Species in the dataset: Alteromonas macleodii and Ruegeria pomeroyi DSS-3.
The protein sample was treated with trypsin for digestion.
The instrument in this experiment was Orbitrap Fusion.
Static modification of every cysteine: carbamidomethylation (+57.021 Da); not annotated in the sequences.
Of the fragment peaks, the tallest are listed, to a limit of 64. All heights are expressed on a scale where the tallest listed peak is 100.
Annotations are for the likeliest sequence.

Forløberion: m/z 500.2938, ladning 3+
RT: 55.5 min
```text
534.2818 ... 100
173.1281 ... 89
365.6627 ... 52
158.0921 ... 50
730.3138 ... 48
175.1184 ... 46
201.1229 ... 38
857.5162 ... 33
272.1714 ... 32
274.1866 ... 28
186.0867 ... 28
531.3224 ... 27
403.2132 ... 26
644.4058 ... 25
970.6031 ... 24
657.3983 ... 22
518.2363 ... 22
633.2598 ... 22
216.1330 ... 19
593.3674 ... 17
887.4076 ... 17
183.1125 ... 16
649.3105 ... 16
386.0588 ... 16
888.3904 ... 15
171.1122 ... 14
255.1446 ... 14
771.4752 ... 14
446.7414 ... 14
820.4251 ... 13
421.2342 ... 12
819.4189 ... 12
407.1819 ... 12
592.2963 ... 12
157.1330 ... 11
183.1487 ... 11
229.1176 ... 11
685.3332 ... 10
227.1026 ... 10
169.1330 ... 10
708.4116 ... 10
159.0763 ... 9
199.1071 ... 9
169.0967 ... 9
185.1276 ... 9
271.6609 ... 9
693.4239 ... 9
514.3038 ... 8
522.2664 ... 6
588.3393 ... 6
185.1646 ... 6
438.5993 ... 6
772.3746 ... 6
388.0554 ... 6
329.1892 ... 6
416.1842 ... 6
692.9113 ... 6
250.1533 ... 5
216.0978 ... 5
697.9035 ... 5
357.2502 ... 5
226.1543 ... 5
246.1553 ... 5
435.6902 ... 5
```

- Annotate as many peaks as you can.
  y1 +R = 175.1184, y2 +V = 274.1866, y4 +KE = 531.3224, y5 +I = 644.4058, y7 +NV = 857.5162, y8 +I = 970.6031, y10++ +SK = 593.3674, y12++ +GA = 657.3983, y12+++ = 438.5993, y13++ +A = 692.9113, b2 +NA = 186.0867, a2 = 158.0921, GAS internal = 216.0978

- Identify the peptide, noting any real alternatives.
  * NAGASKINVIKEVR: very strong